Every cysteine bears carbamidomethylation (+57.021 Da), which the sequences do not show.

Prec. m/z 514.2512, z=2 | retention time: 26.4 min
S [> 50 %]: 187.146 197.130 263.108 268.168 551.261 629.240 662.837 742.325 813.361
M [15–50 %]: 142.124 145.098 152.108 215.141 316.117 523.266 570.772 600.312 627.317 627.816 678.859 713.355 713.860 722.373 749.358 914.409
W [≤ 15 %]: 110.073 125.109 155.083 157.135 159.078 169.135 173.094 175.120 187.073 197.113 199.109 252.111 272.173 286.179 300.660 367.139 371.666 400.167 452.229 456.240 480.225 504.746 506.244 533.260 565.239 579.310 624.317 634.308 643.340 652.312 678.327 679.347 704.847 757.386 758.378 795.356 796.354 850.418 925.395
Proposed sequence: LTAIDNHPM[Oxidation]
Confidence: 99%
Competing matches: none close
Modifications: oxidation on M9
Formula: C43H70N12O15S
Intensity explained: 51%
Cleavages seen: 6 of 8
Protein's organism: Homo sapiens
Observed mass: 1026.488 Da
Residues whose order the peaks leave open: D5-N6, P8-M9
Matched peaks: 263.108: y2+, 400.167: y3+, 629.240: y5+, 742.325: y6+, 371.666: y6++, 813.361: y7+, 914.409: y8+, 215.141: b2+, 286.179: b3+, 199.109: y2-CH4SO+, 565.239: y5-CH4SO+, 678.327: y6-CH4SO+, 795.356: y7-H2O+, 850.418: y8-CH4SO+, 197.130: b2-H2O+, 268.168: b3-H2O+, 187.146: a2+, 145.098: internal TA-CO, 155.083: internal TA-H2O, 173.094: internal TA, 252.111: internal NH, 367.139: internal DNH, 480.225: internal IDNH, 110.073: imm H

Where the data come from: Organism(s): Homo sapiens. Precursors were fragmented using HCD.